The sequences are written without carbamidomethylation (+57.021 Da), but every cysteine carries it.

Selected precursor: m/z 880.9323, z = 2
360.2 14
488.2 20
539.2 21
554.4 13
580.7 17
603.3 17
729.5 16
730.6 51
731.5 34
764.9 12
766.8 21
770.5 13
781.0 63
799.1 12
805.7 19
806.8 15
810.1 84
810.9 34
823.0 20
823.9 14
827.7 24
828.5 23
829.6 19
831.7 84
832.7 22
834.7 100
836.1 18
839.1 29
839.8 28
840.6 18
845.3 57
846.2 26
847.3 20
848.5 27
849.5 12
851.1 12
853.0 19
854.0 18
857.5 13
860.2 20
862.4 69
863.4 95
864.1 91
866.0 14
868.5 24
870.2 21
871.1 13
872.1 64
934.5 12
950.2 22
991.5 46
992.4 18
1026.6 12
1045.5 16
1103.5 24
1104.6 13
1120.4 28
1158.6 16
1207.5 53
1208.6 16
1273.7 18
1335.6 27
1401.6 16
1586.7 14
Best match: AQILQSEGAM(ox)LDQANR
Conf.: 0.99
Competing matches: none found
Elemental formula: C71H121N23O27S
Monoisotopic mass: 1759.8523 Da
Share of listed intensity explained: 31%
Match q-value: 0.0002
Order not shown by the fragments: Q2-L4, A14-N15
Fragment annotation: 863.4 is y7, 872.1 is p-18^2, 845.3 is y15^2, 1207.5 is y11, 991.5 is y9, 1120.4 is y10, 1335.6 is y12, 488.2 is y4, 992.4 is y9+i, 1273.7 is b12, 603.3 is y5, 1208.6 is y11+i, 1401.6 is b13, 1158.6 is b11, 1045.5 is b10, 1586.7 is b15, 360.2 is y3, 554.4 is b5, 770.5 is b7, 934.5 is y8

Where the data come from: The proteins were cleaved with trypsin. The fragmentation method was CID. The fragment scans are low resolution (about ±0.5 m/z).